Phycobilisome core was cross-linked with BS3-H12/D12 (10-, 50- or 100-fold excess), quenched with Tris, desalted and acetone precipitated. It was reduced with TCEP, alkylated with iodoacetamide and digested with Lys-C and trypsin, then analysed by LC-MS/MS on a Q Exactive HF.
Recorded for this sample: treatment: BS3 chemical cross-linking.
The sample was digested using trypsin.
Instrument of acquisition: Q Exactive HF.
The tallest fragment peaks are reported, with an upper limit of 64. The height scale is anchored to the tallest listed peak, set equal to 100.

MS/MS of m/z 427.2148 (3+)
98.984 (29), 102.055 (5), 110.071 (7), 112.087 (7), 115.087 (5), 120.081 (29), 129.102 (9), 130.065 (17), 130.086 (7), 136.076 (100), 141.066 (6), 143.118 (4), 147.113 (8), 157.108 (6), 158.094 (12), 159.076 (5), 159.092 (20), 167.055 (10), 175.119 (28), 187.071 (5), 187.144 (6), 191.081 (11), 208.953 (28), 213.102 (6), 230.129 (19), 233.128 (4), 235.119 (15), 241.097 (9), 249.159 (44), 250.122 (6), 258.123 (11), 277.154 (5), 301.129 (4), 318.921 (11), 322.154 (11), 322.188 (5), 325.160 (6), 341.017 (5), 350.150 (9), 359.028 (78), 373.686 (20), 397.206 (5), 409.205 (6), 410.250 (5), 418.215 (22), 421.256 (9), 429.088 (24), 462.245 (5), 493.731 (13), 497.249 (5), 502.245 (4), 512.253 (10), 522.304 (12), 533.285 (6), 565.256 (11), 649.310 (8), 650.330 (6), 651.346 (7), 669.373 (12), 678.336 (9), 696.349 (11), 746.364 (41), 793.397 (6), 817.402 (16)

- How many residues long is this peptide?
  10 residues in total.

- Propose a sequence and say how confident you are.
  LYWAPHYVCK
Confidence: almost certain, 99%

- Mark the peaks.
  y1+ 147.113
y2+ 250.122
y4+ 512.253
y5+ 649.310
y5++ 325.160
y6+ 746.364
y6++ 373.686
y7+ 817.402
y7++ 409.205
y8++ 502.245
b2+ 277.154
y1-H2O+ 129.102
y1-NH3+ 130.086
y8-NH3++ 493.731
a2+ 249.159
internal-PHYV 497.249
H immonium 110.071
Y immonium 136.076
W immonium 159.092

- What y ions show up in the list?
  y1, y2, y4, y5, y6, y7 and y8.

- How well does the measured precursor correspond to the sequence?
  The m/z should be 427.2146 in theory, so the error is +0.5 ppm.